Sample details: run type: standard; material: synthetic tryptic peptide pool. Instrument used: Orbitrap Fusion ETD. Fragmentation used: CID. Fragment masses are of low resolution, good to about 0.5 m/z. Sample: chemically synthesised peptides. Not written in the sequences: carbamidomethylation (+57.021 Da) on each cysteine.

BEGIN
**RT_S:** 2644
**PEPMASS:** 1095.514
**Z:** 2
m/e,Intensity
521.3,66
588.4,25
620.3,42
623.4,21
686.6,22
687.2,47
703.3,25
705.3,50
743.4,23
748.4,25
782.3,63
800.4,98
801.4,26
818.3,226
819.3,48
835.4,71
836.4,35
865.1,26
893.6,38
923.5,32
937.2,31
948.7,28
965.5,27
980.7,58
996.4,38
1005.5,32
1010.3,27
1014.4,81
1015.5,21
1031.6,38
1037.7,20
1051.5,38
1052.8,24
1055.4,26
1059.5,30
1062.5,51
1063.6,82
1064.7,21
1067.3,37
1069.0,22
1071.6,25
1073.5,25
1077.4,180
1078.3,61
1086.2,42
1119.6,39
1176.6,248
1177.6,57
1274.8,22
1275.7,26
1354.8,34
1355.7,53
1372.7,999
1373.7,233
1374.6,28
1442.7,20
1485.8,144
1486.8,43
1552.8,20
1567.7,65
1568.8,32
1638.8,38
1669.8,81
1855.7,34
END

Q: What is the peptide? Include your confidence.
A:
* DDSSGGWLPVGGGGLSQVSVCR (prob. 99%)

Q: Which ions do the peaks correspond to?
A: 521.3 y4, 620.3 y5, 687.2 b7-H2O, 705.3 b7, 743.4 y15 2+, 748.4 y6, 800.4 b8-H2O, 801.4 b8-H2O 13C, 818.3 b8, 819.3 b8 13C, 835.4 y7, 865.1 y17 2+, 893.6 y18 2+, 937.2 y19 2+, 980.7 y20 2+, 996.4 b10-H2O, 1005.5 y9, 1014.4 b10, 1015.5 b10 13C, 1062.5 y10, 1071.6 b11, 1119.6 y11, 1176.6 y12, 1177.6 y12 13C, 1275.7 y13, 1372.7 y14, 1373.7 y14 13C, 1442.7 b16, 1485.8 y15, 1486.8 y15 13C, 1552.8 b17-H2O, 1669.8 b18

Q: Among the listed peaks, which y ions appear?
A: y4, y5, y6, y7, y9, y10, y11, y12, y13, y14, y15, y17, y18, y19 and y20.